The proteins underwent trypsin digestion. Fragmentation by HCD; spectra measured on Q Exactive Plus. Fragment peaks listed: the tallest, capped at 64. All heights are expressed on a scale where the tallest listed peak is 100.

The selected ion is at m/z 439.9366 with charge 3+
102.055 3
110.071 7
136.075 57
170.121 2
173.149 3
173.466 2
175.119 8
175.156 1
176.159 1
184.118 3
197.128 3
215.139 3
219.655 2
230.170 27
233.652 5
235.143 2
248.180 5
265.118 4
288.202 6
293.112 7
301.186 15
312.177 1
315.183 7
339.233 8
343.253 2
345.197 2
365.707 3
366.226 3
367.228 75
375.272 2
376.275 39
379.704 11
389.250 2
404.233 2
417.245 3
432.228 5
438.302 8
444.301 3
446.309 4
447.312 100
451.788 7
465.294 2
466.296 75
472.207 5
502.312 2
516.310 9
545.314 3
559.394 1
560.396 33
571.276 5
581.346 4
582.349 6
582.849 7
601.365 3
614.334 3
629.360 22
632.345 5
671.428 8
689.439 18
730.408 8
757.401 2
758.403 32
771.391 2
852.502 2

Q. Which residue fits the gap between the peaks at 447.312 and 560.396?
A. The residue mass of leucine or isoleucine (L/I) is 113.084, which matches the gap of 113.084.

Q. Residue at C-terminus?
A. K, that is, lysine.

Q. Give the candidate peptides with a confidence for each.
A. [TMT6plex]-HVYEIAK[TMT6plex] 99%

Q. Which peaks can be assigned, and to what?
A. 447.312 = y2, 367.228 = b1, 466.296 = b2, 136.075 = immonium Y, 376.275 = y1, 560.396 = y3, 758.403 = b4, 230.170 = whole tag, 629.360 = b3, 689.439 = y4, 379.704 = b4^2+, 671.428 = y4-H2O, 339.233 = a1, 438.302 = a2, 730.408 = a4, 315.183 = b3^2+, 110.071 = immonium H, 293.112 = int(YE), 233.652 = b2^2+, 265.118 = int(YE-CO), 184.118 = b1^2+, 601.365 = a3, 102.055 = immonium E, 852.502 = y5

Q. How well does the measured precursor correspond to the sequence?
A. Calculated m/z 439.9359 implies an error of +1.6 ppm.